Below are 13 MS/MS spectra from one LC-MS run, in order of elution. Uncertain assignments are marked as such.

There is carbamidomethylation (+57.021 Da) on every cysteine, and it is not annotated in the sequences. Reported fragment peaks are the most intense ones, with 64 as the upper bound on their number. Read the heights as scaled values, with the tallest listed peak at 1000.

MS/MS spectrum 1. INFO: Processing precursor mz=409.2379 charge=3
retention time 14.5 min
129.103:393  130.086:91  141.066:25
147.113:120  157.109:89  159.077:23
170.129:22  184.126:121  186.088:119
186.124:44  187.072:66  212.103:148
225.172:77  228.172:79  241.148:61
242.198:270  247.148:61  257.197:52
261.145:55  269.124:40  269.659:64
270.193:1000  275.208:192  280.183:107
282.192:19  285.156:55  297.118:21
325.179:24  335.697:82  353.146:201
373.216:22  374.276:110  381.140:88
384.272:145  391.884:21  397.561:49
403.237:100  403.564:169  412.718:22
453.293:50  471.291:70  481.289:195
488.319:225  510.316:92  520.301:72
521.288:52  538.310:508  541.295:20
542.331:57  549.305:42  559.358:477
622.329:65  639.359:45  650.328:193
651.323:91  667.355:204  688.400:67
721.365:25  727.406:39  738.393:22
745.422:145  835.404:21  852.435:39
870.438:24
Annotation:
ion	m/z
y1-H2O	129.103
y1-NH3	130.086
y1	147.113
internal-GE-CO	159.077
b3^2+	184.126
internal-AN	186.088
internal-GE	187.072
internal-PN	212.103
internal-VK	228.172
b4^2+	241.148
a2	242.198
y2-H2O	257.197
b5-NH3^2+	261.145
internal-PNG	269.124
b5^2+	269.659
b2	270.193
y2	275.208
y5^2+	280.183
internal-ANV	285.156
y6-H2O^2+	335.697
y7^2+	373.216
y3	374.276
precursor-H2O^3+	403.237
precursor-NH3^3+	403.564
a4	453.293
y4-NH3	471.291
b4	481.289
y4	488.319
a5	510.316
b5-H2O	520.301
b5-NH3	521.288
b5	538.310
y5-NH3	542.331
y5	559.358
a6	639.359
b6-NH3	650.328
b6	667.355
y6	688.400
b7-NH3	721.365
y7-H2O	727.406
b7	738.393
y7	745.422
b8-NH3	835.404
b8	852.435
Interpretation: RIPNGEANVKK [0.99]
Modified residues: none | Chemical formula: C52H92N18O16 | Calculated mass: 1224.6939 Da | Backbone bonds with an ion: 9 of 10 | Order not fixed by the main ion series: R1-I2

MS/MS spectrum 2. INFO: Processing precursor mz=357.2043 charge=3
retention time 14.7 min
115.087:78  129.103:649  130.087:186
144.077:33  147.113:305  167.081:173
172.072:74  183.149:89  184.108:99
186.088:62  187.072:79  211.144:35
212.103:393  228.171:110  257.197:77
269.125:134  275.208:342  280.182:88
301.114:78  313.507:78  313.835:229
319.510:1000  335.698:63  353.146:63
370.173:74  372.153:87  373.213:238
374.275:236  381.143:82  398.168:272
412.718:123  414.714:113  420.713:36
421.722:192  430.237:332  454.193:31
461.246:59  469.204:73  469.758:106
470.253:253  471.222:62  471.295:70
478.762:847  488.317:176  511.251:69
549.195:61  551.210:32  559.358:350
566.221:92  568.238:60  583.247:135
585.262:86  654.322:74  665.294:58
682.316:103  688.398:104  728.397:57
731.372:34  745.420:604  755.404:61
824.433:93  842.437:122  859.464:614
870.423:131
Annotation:
ion	m/z
y1-H2O	129.103
y1-NH3	130.087
internal-NG-CO	144.077
y1	147.113
internal-NG	172.072
a2	183.149
internal-PN-CO	184.108
internal-AN	186.088
internal-GE	187.072
b2	211.144
internal-PN	212.103
internal-VK	228.171
y2-H2O	257.197
internal-PNG	269.125
y2	275.208
y5^2+	280.182
internal-NGE	301.114
y9^3+	319.510
y6-H2O^2+	335.698
internal-NGEA	372.153
y7^2+	373.213
y3	374.275
internal-PNGE	398.168
y8-NH3^2+	421.722
y8^2+	430.237
internal-PNGEA	469.204
y9-H2O^2+	469.758
y9-NH3^2+	470.253
y4-NH3	471.295
y9^2+	478.762
y4	488.317
b5	511.251
y5	559.358
internal-PNGEAN	583.247
y6	688.398
y7-NH3	728.397
y7	745.420
y8-NH3	842.437
y8	859.464
Interpretation: IPNGEANVKK [0.99]
Modified residues: none | Chemical formula: C46H80N14O15 | Calculated mass: 1068.5928 Da | Backbone bonds with an ion: 9 of 9 | Order not fixed by the main ion series: none

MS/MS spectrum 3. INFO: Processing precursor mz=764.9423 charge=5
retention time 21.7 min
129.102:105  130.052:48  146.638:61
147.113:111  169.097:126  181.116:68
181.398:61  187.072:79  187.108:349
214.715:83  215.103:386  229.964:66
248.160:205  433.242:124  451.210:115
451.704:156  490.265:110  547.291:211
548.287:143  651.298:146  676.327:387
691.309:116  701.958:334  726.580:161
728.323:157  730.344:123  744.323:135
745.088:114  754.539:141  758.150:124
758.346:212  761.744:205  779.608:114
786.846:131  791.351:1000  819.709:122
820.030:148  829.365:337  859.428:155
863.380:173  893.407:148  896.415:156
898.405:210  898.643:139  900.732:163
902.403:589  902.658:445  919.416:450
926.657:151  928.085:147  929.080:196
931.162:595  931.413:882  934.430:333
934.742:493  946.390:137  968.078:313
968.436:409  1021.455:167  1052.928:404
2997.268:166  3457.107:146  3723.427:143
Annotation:
ion	m/z
y1-H2O	129.102
y1	147.113
a2	187.108
b2	215.103
y2	248.160
y4	433.242
y8-H2O^2+	451.704
y5	547.291
y6	676.327
b19^3+	701.958
y7	791.351
b22^3+	820.030
y16^2+	859.428
y9	1021.455
Interpretation: VDGEDEEGKEDGREEGKEDPEKGALTTQ[+0.9840]DENGQTK [0.75]; VDGEDEEGKEDGREEGKEDPEKGALTTQDENGQTK via the M+1 peak [0.10]
Either deamidation, or the instrument picked a heavier isotope.

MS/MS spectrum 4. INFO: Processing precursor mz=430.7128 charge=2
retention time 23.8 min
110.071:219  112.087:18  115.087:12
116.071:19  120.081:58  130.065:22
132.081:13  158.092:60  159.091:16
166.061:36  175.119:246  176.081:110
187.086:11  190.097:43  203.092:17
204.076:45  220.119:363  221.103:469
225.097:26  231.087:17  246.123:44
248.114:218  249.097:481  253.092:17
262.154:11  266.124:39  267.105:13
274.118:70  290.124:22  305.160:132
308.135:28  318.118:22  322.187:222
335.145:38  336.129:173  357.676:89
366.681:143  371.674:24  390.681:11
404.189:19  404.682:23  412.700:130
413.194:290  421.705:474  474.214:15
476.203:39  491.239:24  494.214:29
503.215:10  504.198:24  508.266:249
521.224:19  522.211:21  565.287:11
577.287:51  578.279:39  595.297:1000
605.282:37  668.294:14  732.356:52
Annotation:
ion	m/z
Imm-H	110.071
Imm-R-NH3	112.087
Imm-F	120.081
y1-NH3	158.092
Imm-W	159.091
y1	175.119
internal-HS	225.097
internal-SW-CO	246.123
b2-H2O	248.114
b2-NH3	249.097
b2	266.124
internal-SW	274.118
y2-NH3	305.160
y2	322.187
b3-H2O	335.145
b3-NH3	336.129
y5-H2O^2+	357.676
y5^2+	366.681
precursor-H2O^2+	421.705
y3-NH3	491.239
y3	508.266
b4-H2O	521.224
b4-NH3	522.211
y4-H2O	577.287
y4	595.297
b5-H2O	668.294
y5	732.356
Interpretation: QHSWFR [0.99]
Modified residues: none | Chemical formula: C40H53N13O9 | Calculated mass: 859.4089 Da | Backbone bonds with an ion: 5 of 5 | Order not fixed by the main ion series: none

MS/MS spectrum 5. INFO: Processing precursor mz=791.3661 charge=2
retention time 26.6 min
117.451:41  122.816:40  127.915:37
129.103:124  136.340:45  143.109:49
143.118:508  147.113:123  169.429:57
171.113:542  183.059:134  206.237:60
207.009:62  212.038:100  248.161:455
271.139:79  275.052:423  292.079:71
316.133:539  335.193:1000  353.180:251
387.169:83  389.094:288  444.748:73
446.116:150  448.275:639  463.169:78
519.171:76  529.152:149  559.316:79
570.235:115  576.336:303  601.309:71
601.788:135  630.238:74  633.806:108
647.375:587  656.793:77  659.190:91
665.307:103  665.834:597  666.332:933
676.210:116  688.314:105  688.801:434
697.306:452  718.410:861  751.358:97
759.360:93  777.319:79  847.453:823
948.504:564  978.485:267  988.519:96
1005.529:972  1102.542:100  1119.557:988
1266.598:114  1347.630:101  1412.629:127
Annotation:
ion	m/z
y1-H2O	129.103
a2	143.118
y1	147.113
b2	171.113
y2	248.161
internal-AAQ	271.139
internal-CM	292.079
y3	335.193
y4	448.275
y5	576.336
y6	647.375
y13-H2O^2+	697.306
y7	718.410
y8	847.453
y9	948.504
y10	1005.529
y11-H2O	1102.542
Interpretation: AVCMN[+0.9840]GTEAAQLSTK [0.85]; AVCMNGTEAAQLSTK via the M+1 peak [0.10]
Either deamidation, or the instrument picked a heavier isotope.
Modified residues: deamidation on N5 | Chemical formula: C63H108N18O25S2 | Calculated mass: 1580.7174 Da | Backbone bonds with an ion: 11 of 14 | Order not fixed by the main ion series: A1-V2, C3-N5

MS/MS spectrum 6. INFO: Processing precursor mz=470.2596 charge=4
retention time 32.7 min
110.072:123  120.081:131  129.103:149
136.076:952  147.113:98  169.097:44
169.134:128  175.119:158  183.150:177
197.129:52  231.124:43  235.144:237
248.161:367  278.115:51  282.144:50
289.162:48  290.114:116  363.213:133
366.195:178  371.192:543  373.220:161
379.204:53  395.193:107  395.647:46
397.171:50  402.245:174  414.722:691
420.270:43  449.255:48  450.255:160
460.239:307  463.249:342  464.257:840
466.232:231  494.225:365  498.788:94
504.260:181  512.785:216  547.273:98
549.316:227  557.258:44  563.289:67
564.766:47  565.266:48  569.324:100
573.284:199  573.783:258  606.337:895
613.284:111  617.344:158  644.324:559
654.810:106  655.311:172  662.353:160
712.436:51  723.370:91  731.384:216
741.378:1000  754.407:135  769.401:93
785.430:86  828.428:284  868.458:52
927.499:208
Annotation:
ion	m/z
Imm-H	110.072
y1-H2O	129.103
y1	147.113
internal-PA	169.097
internal-PV-CO	169.134
internal-PV	197.129
y2	248.161
internal-PPS	282.144
b3	363.213
b7^2+	366.195
y7^2+	371.192
internal-PPAE	395.193
internal-PSPD	397.171
b8^2+	414.722
y4	460.239
b9^2+	464.257
internal-PPAEA	466.232
internal-PPSPD	494.225
b10^2+	512.785
y5	547.273
b11^2+	569.324
y6	644.324
y7-H2O	723.370
b7	731.384
y7	741.378
b8	828.428
b9	927.499
Interpretation: KHPPAEAPVPIPPSPDTK [0.99]
Modified residues: none | Chemical formula: C86H136N22O25 | Calculated mass: 1877.0047 Da | Backbone bonds with an ion: 11 of 17 | Order not fixed by the main ion series: K1-P3, P4-A7, P15-D16

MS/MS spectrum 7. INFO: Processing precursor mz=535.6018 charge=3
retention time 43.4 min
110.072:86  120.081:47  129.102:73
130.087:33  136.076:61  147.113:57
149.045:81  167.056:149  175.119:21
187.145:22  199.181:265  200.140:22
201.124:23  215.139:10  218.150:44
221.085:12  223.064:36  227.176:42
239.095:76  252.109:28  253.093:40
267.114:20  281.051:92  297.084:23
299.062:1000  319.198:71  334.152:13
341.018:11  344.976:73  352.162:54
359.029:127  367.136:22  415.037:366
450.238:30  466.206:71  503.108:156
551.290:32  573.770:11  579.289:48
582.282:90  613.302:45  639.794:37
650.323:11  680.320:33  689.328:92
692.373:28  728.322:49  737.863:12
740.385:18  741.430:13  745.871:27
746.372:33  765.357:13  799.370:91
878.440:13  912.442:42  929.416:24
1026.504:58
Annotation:
ion	m/z
Imm-H	110.072
y1-H2O	129.102
y1-NH3	130.087
Imm-Y	136.076
y1	147.113
a2	199.181
y2-H2O	200.140
y2-NH3	201.124
y2	218.150
b2	227.176
y3	319.198
internal-VDH	352.162
internal-DHN	367.136
y4	450.238
internal-VDHN	466.206
y10-NH3^2+	573.770
y10^2+	582.282
y5	613.302
y11^2+	639.794
y12-H2O^2+	680.320
y12^2+	689.328
b6	692.373
y6	728.322
y13^2+	745.871
y13^2+ isotope	746.372
y7	799.370
y8	912.442
y9	1026.504
Interpretation: LIVDHNIADYMTAK via the M+1 peak [0.90]
Modified residues: none | Chemical formula: C71H114N18O22S | Calculated mass: 1602.8076 Da | Backbone bonds with an ion: 13 of 13 | Order not fixed by the main ion series: none

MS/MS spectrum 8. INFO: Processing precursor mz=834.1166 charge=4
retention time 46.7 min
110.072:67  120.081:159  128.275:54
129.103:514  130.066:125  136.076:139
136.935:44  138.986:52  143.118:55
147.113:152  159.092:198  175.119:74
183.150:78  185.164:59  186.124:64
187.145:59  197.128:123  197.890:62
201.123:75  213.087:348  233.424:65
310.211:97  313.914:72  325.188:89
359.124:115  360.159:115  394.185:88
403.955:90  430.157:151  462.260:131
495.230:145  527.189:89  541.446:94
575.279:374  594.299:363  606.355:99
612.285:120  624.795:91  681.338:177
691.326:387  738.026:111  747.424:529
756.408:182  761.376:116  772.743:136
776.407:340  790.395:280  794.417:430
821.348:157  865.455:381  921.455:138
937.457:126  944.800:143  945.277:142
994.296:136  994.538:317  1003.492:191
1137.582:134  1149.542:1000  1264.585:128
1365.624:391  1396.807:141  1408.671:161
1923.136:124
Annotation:
ion	m/z
Imm-H	110.072
Imm-F	120.081
y1-H2O	129.103
y2-NH3^2+	130.066
y1	147.113
Imm-W	159.092
internal-SI	201.123
internal-DP	213.087
internal-AQDD	430.157
y4	462.260
b6	495.230
y10^2+	575.279
b7	594.299
b13^2+	612.285
b8	681.338
y6	691.326
b9-H2O	776.407
y7	790.395
b9	794.417
b10	865.455
y8	937.457
y10	1149.542
y11	1264.585
y12	1365.624
Interpretation: ASAGHAVSIAQDDAGADDWETDPDFVNDVSEK via the M+1 peak [0.90]
Modified residues: none | Chemical formula: C140H206N38O57 | Calculated mass: 3331.4389 Da | Backbone bonds with an ion: 14 of 31 | Order not fixed by the main ion series: A1-A6, Q11-D13, A14-E20, P23-D24, N27-D28, V29-E31

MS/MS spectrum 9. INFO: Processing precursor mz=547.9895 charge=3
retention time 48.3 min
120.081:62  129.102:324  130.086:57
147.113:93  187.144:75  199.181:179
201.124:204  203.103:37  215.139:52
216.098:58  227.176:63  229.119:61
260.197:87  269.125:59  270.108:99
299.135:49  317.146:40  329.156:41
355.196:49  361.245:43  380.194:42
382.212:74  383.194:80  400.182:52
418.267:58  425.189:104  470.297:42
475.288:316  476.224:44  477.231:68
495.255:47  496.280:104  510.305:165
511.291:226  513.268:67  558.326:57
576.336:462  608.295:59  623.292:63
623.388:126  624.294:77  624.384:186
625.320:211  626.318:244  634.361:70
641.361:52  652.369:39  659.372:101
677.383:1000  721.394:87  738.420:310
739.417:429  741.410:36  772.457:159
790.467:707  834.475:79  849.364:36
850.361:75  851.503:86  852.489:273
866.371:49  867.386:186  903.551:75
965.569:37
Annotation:
ion	m/z
y1-H2O	129.102
y1-NH3	130.086
y1	147.113
internal-LT-CO	187.144
internal-LL-CO	199.181
a2	201.124
internal-TT	203.103
internal-LT	215.139
internal-TGG	216.098
internal-LL	227.176
b2	229.119
y2	260.197
internal-PGN	269.125
internal-TTGG	317.146
y3	361.245
y4	418.267
y5	475.288
b5	511.291
y6-H2O	558.326
y6	576.336
y13-NH3^2+	634.361
y7-H2O	659.372
y7	677.383
b7-NH3	721.394
b7	738.420
b15-NH3^2+	739.417
y8-H2O	772.457
y8	790.467
b8-NH3	834.475
b8	851.503
y9	903.551
Interpretation: DIKPGNLLLTTGGTLK via the M+1 peak [0.60]; DIKPGN[+0.9840]LLLTTGGTLK [0.30]
Either deamidation, or the instrument picked a heavier isotope.

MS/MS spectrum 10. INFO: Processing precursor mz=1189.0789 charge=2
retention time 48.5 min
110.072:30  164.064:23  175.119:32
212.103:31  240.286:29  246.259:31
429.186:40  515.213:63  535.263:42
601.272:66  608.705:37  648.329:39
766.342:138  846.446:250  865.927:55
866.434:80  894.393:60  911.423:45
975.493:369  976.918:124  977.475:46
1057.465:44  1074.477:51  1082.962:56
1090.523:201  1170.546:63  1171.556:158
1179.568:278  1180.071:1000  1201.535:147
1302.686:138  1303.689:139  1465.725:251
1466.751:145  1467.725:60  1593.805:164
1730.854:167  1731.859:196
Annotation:
ion	m/z
Imm-H	110.072
y1	175.119
internal-HQY	429.186
b5-H2O	515.213
y4	535.263
b7-NH3	766.342
y7	846.446
y14^2+	865.927
y14^2+ isotope	866.434
b8-NH3	894.393
b8	911.423
y8	975.493
b9-NH3	1057.465
b9	1074.477
y9	1090.523
b10-NH3	1170.546
y10-H2O	1171.556
precursor-H2O^2+	1179.568
precursor-NH3^2+	1180.071
y11	1302.686
y11 isotope	1303.689
y12	1465.725
y13	1593.805
y14	1730.854
y14 isotope	1731.859
Interpretation: QSETSIHQYLVDEPTLSWSR via the M+1 peak [0.90]
Modified residues: none | Chemical formula: C104H158N28O36 | Calculated mass: 2375.1394 Da | Backbone bonds with an ion: 9 of 19 | Order not fixed by the main ion series: Q1-I6, L10-V11, P14-L16, S17-S19

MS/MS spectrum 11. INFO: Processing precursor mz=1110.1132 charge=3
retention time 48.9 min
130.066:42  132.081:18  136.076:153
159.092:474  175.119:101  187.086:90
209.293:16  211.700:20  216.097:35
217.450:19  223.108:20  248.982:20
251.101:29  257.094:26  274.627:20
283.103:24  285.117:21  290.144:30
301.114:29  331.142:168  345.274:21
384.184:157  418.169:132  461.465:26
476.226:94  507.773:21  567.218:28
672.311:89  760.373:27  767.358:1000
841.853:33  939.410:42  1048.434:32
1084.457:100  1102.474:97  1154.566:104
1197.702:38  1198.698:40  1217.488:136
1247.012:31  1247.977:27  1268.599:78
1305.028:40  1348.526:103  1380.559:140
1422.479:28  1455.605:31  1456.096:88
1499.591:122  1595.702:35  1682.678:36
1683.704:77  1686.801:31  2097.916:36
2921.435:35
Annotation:
ion	m/z
Imm-Y	136.076
Imm-W	159.092
y1	175.119
internal-SQ	216.097
internal-SY-CO	223.108
internal-SY	251.101
y2	290.144
b3	331.142
y6^2+	384.184
b4	418.169
y3	476.226
y6	767.358
y14^2+	841.853
y8	939.410
y17^2+	1048.434
y9-H2O	1084.457
y9	1102.474
y10	1217.488
y20^2+	1247.012
y11	1380.559
y24^2+	1455.605
y24^2+ isotope	1456.096
y14	1682.678
Interpretation: SGWSSQSDYYASYYSSQYDYGDPGHWDR via the M+1 peak [0.80]; SGWSSQ[+0.9840]SDYYASYYSSQYDYGDPGHWDR [0.05]
Either deamidation, or the instrument picked a heavier isotope.

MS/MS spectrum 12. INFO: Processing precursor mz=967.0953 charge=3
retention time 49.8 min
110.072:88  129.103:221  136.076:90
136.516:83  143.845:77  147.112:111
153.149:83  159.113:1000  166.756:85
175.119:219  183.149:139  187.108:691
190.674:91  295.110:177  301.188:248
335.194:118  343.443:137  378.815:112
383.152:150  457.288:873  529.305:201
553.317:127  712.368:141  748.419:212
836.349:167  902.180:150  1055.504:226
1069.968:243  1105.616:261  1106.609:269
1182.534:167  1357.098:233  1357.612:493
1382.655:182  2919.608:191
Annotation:
ion	m/z
Imm-Y	136.076
a2	159.113
y1	175.119
b2	187.108
y4	457.288
y9^2+	553.317
y6	748.419
y19^2+	1069.968
y9	1105.616
Interpretation: SVVDMDLDDTDDGDDNAPLFYQPGKR via the M+1 peak [0.60]; other [0.40]

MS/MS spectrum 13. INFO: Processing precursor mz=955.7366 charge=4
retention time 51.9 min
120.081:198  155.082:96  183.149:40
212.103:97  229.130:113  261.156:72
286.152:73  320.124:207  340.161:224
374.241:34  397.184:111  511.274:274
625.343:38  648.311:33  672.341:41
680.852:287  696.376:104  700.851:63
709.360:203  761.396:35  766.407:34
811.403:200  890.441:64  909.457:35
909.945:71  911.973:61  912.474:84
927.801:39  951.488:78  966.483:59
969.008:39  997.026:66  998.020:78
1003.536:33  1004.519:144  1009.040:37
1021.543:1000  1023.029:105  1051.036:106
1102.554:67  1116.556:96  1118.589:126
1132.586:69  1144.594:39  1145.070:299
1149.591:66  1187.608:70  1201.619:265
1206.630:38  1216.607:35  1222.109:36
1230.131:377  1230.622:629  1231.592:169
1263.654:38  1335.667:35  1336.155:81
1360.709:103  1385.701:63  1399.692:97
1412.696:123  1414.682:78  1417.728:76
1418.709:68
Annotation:
ion	m/z
Imm-F	120.081
internal-GP	155.082
internal-GPG	212.103
y2	261.156
internal-ER	286.152
b3	320.124
internal-PGGQ	340.161
y3	374.241
y9^2+	511.274
y5	625.343
internal-PIDANH	648.311
y13-NH3^2+	672.341
y13^2+	680.852
y6	696.376
y14-NH3^2+	700.851
y14^2+	709.360
y7	811.403
y35^4+	912.474
y9-H2O	1003.536
y9-NH3	1004.519
y9	1021.543
b20^2+	1051.036
b21^2+	1116.556
y10-NH3	1132.586
b22^2+	1145.070
y10	1149.591
b23^2+	1201.619
y11	1206.630
b24^2+	1230.131
y12	1263.654
b27^2+	1335.667
y13	1360.709
b28^2+	1399.692
b12	1412.696
y14	1417.728
Interpretation: GDFFPPERPQQLPHGLGGIGMGLGPGGQPIDANHLNK via the M+1 peak [0.90]
Modified residues: none | Chemical formula: C170H260N50O49S | Calculated mass: 3817.9111 Da | Backbone bonds with an ion: 17 of 36 | Order not fixed by the main ion series: G1-D2, F4-L12, P13-G20, P29-I30, N33-H34, N36-K37

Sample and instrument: Sample from Homo sapiens. Protein digestion was performed with trypsin. Fragmentation was done with HCD.